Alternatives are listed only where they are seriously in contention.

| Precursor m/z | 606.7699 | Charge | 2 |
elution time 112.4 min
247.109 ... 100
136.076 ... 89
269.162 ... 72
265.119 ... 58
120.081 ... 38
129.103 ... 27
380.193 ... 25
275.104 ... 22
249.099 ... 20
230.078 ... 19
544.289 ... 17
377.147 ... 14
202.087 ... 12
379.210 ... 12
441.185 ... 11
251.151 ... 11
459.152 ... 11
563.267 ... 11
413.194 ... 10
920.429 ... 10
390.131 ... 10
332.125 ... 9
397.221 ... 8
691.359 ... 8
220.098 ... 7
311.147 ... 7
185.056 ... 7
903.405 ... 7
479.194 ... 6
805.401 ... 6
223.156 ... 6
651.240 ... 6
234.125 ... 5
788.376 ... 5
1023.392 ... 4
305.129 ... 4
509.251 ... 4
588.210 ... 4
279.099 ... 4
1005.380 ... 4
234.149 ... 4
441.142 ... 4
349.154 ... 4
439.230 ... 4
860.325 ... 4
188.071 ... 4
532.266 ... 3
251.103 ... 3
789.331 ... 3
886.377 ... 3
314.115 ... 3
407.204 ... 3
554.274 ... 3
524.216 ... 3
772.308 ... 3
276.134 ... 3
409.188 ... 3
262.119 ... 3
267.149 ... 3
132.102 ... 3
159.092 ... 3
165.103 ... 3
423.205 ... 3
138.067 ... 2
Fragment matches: y1+ = 132.102, y2+ = 269.162, y3+ = 397.221, y4+ = 544.289, y5+ = 691.359, y6+ = 805.401, y7+ = 920.429, y2-H2O+ = 251.151, y3-H2O+ = 379.210, y3-NH3+ = 380.193, y6-NH3+ = 788.376, y7-NH3+ = 903.405, b2-H2O+ = 275.104, b3-H2O+ = 390.131, b5-H2O+ = 651.240, a2+ = 265.119, internal DN = 230.078, internal NF-CO = 234.125, internal YD-CO = 251.103, internal NF = 262.119, internal FQ = 276.134, internal YD = 279.099, internal DNF = 377.147, internal NFF = 409.188, internal FQH = 413.194, internal FFQ = 423.205, internal DNFF = 524.216, imm. F = 120.081, imm. Y = 136.076
Plausible peptides:
#1 EYDNFFQHL	confident, 99%
Modified residues: none | Theoretical neutral mass: 1211.5247 Da | Bond coverage: 7 of 8 | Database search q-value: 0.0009 | Protein match: CLIP-associating protein 1 (CLASP1, Q7Z460) | Stretches of unproven order: E1-Y2

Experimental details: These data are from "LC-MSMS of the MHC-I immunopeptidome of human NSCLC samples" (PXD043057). The sample under study is from Homo sapiens. Conditions of this sample: material: lung tumor tissue; clinical group: non-small cell lung carcinoma; extract: MHC class I immunoprecipitation (W6/32), eluted peptides. No protease was added before measurement. Spectra from orbitrap.